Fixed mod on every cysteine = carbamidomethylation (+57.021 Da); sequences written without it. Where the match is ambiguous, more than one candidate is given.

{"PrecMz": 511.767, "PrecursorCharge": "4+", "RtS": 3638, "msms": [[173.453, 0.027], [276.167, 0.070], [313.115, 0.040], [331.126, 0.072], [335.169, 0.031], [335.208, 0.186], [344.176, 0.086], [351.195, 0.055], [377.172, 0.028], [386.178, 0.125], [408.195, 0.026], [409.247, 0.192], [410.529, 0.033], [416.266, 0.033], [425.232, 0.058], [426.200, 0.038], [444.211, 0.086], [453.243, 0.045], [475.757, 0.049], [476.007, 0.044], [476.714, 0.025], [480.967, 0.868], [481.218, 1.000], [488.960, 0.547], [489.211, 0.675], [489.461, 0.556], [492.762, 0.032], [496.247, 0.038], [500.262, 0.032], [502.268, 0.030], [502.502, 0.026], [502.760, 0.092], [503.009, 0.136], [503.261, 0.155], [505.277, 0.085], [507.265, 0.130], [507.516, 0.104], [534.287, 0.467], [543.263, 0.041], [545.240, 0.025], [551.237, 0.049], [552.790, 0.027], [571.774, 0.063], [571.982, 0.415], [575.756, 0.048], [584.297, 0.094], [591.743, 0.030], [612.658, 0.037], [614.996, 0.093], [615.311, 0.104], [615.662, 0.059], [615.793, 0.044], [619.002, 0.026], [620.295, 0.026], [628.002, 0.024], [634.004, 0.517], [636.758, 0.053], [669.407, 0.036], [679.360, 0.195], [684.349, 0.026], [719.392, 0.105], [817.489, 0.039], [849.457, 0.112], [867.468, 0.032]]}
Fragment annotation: y2 (276.17) | y8^2 (496.25) | y9^2 (552.79) | y12^2 (679.36) | y12^3 (453.24) | y13^3 (505.28) | y14^3 (534.29) | y15^3 (571.98) | y16^3 (615.00) | y17^3 (634.00) | y17^4 (475.76) | b4 (331.13) | b5 (444.21) | b7^2 (344.18) | b4-18 (313.12) | b5-18 (426.20) | b7-18^2 (335.17) | parent-18^4 (507.27) | parent-17^4 (507.52) | y17^4 13C (476.01)
Best match: GSGELSRPGVLTEREAETR [99%]
Mods: none
Chemical formula: C83H142N28O32
Cleavages seen: 9 of 18
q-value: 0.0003
Neutral mass: 2043.039 Da
Residues whose order the peaks leave open: G1-S2, P8-V10, T12-E17, T18-R19

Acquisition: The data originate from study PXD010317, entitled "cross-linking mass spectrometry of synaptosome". The biological material was derived from Mus musculus. Sample conditions: run type: fraction series; strain: C57BL/6; material: cerebellum; extract: synaptosome fraction; treatment: DSSO cross-linking; fraction: SCX fraction 19. The proteins were cleaved with trypsin. Spectra were acquired by CID fragmentation; the instrument was LTQ Orbitrap Elite.